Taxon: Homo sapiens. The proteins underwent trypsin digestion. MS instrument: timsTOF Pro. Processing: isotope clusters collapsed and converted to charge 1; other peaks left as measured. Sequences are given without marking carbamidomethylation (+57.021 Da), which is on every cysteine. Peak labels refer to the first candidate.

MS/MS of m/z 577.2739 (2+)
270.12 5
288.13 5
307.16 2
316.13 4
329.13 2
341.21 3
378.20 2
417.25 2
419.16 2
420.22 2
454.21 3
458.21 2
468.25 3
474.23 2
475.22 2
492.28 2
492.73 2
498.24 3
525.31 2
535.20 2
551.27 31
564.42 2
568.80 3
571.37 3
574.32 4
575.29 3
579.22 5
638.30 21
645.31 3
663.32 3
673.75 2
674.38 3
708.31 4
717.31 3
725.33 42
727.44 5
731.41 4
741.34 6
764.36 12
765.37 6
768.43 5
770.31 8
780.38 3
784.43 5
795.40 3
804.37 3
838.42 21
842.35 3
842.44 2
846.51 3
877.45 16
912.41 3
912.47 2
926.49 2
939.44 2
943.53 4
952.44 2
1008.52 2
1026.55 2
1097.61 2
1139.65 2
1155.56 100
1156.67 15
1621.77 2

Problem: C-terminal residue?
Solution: Lysine, i.e. K.

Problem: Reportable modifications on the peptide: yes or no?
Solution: No, nothing to report.

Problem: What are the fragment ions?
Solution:
m/z 288.13: a2
m/z 316.13: b2
m/z 454.21: y3
m/z 474.23: int(WLSS)
m/z 498.24: b4-H2O
m/z 551.27: y4
m/z 638.30: y5
m/z 708.31: y6-NH3
m/z 725.33: y6
m/z 838.42: y7
m/z 842.35: b7-H2O

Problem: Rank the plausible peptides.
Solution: EWLSSPCFK
Estimated probability: 90%
Other contenders: nothing close

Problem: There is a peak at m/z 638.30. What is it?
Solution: The m/z 638.30 peak is y5, meaning the last 5 residues (SPCFK), charge 1+.